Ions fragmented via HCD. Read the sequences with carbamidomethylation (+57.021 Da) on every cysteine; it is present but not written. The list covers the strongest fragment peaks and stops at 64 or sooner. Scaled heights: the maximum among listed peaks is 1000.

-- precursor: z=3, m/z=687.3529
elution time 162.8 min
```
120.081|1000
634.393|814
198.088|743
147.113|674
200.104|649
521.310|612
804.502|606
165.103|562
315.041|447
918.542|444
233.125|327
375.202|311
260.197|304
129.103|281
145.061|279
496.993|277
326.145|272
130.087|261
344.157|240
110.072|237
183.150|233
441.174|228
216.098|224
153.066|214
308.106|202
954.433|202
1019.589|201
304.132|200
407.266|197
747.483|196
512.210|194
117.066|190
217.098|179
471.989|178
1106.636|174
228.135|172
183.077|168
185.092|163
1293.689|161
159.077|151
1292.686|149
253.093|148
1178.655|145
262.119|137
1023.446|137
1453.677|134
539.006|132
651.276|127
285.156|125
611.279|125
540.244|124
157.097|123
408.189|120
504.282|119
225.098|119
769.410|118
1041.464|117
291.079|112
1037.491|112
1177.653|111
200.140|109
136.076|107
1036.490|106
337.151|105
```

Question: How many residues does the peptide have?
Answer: The peptide is 20 residues long.

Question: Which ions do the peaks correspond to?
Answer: 110.072 imm. H | 117.066 a2 | 120.081 imm. F | 129.103 y1-H2O | 130.087 y1-NH3 | 145.061 b2 | 147.113 y1 | 159.077 int. SA | 198.088 b3-H2O | 200.104 int. AQ | 200.140 int. QV-CO | 216.098 b3 | 225.098 int. SH | 228.135 int. QV | 253.093 int. HD | 260.197 y2 | 262.119 int. NF | 285.156 int. NGL | 326.145 b4-H2O | 344.157 b4 | 375.202 int. INF | 407.266 y3 | 441.174 int. TSHD | 504.282 y4-NH3 | 521.310 y4 | 634.393 y5 | 747.483 y6 | 804.502 y7 | 918.542 y8 | 954.433 b10 | 1019.589 y9 | 1023.446 b11-H2O | 1041.464 b11 | 1177.653 y11 | 1178.655 y11 isotope | 1292.686 y12 | 1293.689 y12 isotope

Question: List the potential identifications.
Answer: GSAQVTSHDASTNGLINFIK [very strong]

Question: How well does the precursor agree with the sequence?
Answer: Calculated m/z 687.3518 implies an error of +1.7 ppm.

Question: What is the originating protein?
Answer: Glucose-6-phosphate isomerase (GPI, P06744), residues 531 to 550.